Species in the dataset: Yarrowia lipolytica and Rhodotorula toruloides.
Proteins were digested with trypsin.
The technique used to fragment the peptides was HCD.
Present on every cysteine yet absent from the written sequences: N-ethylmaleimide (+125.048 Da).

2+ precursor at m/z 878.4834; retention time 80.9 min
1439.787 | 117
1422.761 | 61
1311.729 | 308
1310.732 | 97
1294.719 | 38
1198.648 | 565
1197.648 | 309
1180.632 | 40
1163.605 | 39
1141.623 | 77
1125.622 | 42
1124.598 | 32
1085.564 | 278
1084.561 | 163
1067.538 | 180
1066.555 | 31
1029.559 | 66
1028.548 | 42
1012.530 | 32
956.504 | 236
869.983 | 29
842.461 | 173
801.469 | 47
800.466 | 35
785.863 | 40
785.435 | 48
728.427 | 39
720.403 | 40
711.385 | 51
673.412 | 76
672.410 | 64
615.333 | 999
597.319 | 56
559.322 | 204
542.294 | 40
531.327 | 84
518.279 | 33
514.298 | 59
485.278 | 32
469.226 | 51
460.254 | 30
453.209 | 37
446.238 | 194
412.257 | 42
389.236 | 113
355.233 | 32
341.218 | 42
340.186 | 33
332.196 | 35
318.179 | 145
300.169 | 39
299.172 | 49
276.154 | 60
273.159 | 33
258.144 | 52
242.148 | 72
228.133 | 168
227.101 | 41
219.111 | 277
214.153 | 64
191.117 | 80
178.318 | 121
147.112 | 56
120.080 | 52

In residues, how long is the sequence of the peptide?
Residues: 16.

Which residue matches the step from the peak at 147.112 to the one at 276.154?
Peak-to-peak difference 129.042; matches glutamate (E), residue mass 129.043.

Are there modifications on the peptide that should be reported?
Modifications to report: none.

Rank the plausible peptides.
FAVQILQNGGIPELEK
Match confidence: 99%

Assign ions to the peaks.
147.112 y1 +K | 276.154 y2 +E | 389.236 y3 +L | 518.279 y4 +E | 615.333 y5 +P | 728.427 y6 +I | 785.435 y7 +G | 842.461 y8 +G | 956.504 y9 +N | 1084.561 y10 +Q | 1197.648 y11 +L | 1310.732 y12 +I | 219.111 b2 +FA | 318.179 b3 +V | 446.238 b4 +Q | 559.322 b5 +I | 672.410 b6 +L | 800.466 b7 +Q | 1028.548 b10 +NGG | 1141.623 b11 +I | 258.144 y2-H2O | 597.319 y5-H2O | 711.385 y6-NH3 | 1066.555 y10-H2O | 1067.538 y10-NH3 | 1180.632 y11-NH3 | 300.169 b3-H2O | 542.294 b5-NH3 | 1124.598 b11-NH3 | 191.117 a2 | 531.327 a5 | 869.983 precursor-NH3^2 | 214.153 int QI-CO | 227.101 int PE | 228.133 int VQ | 242.148 int QI | 299.172 int AVQ | 340.186 int IPE | 341.218 int VQI | 355.233 int QIL | 412.257 int AVQI | 469.226 int PELE | 120.080 imm. F

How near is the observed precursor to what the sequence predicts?
Calculated m/z: 878.4856; error: -2.5 ppm.

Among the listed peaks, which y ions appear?
y1, y2, y3, y4, y5, y6, y7, y8, y9, y10, y11 and y12.

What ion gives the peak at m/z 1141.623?
The ion at m/z 1141.623 is b11, corresponding to the first 11 residues (FAVQILQNGGI), charge 1+.